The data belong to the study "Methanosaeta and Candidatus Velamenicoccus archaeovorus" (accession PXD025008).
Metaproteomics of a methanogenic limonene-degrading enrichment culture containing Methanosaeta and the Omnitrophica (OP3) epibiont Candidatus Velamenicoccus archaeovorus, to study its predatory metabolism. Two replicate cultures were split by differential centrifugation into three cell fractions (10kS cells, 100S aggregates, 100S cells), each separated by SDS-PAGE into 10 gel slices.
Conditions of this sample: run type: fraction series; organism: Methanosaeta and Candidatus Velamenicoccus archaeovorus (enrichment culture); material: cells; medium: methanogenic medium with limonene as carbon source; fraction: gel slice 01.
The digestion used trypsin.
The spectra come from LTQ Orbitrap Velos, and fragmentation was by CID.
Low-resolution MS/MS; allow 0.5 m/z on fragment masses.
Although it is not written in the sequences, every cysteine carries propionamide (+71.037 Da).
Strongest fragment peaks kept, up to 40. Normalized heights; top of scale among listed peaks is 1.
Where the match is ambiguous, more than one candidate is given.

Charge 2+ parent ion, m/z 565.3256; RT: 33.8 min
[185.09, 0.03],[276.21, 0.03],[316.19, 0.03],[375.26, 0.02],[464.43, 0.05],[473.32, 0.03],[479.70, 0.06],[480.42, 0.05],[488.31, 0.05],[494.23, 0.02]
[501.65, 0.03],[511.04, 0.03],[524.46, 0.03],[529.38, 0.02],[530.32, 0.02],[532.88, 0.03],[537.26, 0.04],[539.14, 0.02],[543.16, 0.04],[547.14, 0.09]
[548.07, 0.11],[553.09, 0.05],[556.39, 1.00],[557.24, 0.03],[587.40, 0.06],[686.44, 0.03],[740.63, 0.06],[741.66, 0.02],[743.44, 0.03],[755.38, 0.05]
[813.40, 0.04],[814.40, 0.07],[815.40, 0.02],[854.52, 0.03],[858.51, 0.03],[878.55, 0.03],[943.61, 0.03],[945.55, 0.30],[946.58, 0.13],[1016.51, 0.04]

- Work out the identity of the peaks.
  185.09 b2
276.21 y2
375.26 y3
473.32 y9++
488.31 y4
543.16 b6
556.39 precursor-H2O++
587.40 y5
686.44 y6
755.38 b8
854.52 b9
858.51 y8
945.55 y9
946.58 y9 iso1
1016.51 y10

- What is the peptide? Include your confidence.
  IASGDVVLVEK
Posterior probability: 99%